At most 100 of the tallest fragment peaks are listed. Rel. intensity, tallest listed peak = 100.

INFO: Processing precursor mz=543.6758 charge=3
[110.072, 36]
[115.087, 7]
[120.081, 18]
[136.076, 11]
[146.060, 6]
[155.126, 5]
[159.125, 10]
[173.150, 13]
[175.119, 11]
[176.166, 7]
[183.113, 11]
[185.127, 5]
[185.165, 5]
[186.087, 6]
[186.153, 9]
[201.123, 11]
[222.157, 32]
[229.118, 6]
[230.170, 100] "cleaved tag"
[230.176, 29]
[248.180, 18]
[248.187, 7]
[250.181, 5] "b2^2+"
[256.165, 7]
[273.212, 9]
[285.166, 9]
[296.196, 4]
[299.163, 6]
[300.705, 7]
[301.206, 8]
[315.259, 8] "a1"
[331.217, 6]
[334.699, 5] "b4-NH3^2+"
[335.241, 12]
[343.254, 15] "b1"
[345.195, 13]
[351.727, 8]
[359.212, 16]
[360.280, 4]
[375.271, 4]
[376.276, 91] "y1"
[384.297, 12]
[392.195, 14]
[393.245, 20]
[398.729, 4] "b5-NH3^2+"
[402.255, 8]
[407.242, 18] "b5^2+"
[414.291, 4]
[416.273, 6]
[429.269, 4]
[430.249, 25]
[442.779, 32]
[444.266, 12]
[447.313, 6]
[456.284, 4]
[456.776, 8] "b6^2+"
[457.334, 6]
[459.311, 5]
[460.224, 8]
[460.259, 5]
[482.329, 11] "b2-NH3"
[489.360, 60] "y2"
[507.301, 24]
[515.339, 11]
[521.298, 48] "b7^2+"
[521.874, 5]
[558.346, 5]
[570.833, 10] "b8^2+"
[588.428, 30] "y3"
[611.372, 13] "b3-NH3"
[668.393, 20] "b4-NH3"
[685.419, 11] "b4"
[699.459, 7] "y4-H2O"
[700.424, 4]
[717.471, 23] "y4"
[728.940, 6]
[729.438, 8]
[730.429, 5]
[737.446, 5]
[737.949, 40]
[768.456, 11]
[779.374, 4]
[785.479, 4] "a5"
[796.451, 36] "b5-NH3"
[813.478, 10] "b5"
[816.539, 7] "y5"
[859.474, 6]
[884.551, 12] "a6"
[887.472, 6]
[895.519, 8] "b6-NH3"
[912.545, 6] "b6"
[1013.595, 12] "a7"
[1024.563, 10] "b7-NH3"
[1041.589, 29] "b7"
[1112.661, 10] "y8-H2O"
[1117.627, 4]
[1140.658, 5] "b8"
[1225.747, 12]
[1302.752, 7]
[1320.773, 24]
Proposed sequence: [TMT6plex]-IREGQVEVLK[TMT6plex]
Confidence: very high
Molecular formula: C67[13C]8H131N17[15N]2O20
Calculated monoisotopic mass: 1628.0027 Da
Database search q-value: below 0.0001
Protein: Caveolae-associated protein 1 (CAVIN1, Q6NZI2)
Location: 328-337
Organism: Homo sapiens
Observed mass: 1628.006 Da

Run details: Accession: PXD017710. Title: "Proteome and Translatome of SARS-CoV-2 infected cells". The sample under study is from Homo sapiens. Experimental condition: run type: fraction series; material: cells; fraction: 4. Digestion was done with trypsin. Instrument: Q Exactive HF, HCD.